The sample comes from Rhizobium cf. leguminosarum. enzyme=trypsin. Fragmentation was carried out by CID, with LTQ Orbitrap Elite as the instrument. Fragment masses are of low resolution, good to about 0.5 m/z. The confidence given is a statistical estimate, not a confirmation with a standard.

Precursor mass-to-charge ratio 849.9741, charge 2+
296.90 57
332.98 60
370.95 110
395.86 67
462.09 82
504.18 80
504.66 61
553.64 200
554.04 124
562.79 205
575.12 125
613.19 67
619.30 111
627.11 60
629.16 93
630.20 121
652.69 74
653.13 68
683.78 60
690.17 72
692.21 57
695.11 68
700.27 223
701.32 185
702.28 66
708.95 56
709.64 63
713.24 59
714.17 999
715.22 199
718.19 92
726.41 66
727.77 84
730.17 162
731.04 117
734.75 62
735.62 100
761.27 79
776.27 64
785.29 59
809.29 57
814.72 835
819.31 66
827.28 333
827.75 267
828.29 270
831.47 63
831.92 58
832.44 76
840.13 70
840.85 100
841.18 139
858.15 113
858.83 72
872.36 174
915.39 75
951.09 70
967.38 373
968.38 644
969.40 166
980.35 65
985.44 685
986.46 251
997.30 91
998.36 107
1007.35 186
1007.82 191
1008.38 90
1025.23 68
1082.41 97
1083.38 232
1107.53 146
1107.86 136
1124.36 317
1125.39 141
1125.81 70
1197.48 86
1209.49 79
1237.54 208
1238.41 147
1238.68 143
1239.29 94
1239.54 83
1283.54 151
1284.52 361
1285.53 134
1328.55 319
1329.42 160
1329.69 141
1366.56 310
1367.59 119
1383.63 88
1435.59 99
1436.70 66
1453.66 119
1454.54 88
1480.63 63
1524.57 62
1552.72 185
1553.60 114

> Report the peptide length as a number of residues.
Residues: 15.

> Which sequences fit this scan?
TIRPMDLPTVIESVK - 0.99

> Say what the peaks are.
332.98 y3
370.95 b3
462.09 y4
562.79 b10++
575.12 y5
619.30 b11++
683.78 b12++
714.17 b6
715.22 b6 iso1
809.29 b7-H2O
827.28 b7
840.85 parent-H2O++
872.36 y8
968.38 y9-NH3
969.40 y9-NH3 iso1
985.44 y9
986.46 y9 iso1
1007.35 b9-H2O
1107.53 b10-NH3
1124.36 b10
1125.39 b10 iso1
1209.49 a11
1237.54 b11
1238.41 b11 iso1
1328.55 y12
1329.42 y12 iso1
1366.56 b12
1367.59 b12 iso1
1435.59 b13-H2O
1453.66 b13
1454.54 b13 iso1
1552.72 b14
1553.60 b14 iso1

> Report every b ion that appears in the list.
b3, b6, b7, b10, b11, b12, b13 and b14.

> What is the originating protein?
Pyruvate dehydrogenase E1 component subunit beta (ELI03_09090, A0A4Q8XYA2, Rhizobium leguminosarum), residues 375 to 389; the same sequence is also encoded elsewhere (other genes: 12).